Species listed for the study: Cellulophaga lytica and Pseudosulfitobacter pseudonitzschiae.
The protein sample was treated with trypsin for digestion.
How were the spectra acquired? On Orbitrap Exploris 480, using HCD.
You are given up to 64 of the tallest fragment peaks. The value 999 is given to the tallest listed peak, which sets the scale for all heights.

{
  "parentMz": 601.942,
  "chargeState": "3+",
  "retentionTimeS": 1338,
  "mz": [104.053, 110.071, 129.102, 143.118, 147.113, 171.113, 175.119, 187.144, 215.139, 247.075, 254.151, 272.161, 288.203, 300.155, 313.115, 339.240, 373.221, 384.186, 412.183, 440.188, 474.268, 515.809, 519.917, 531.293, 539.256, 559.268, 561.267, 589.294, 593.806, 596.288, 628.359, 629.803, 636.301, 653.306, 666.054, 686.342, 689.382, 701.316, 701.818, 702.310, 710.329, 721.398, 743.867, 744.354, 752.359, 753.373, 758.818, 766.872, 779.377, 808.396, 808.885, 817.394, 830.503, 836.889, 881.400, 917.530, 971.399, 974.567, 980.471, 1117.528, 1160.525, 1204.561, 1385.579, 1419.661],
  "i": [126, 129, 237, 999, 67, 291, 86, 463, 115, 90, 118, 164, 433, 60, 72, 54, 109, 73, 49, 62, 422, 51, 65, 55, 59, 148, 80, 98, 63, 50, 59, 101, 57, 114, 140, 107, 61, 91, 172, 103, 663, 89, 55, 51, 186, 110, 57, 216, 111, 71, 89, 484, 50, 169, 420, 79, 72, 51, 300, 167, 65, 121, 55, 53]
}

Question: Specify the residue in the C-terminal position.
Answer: Arginine, symbol R.

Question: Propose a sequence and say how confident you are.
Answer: MDADLHANFRDDDIR
Est. probability: 99%

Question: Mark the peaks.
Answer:
immonium M: 104.053
immonium H: 110.071
y1: 175.119
b2: 247.075
y2: 288.203
y13³⁺: 519.917
y9²⁺: 561.267
y10²⁺: 629.803
y11²⁺: 686.342
y12²⁺: 743.867
b13²⁺: 758.818
y13²⁺: 779.377
y14²⁺: 836.889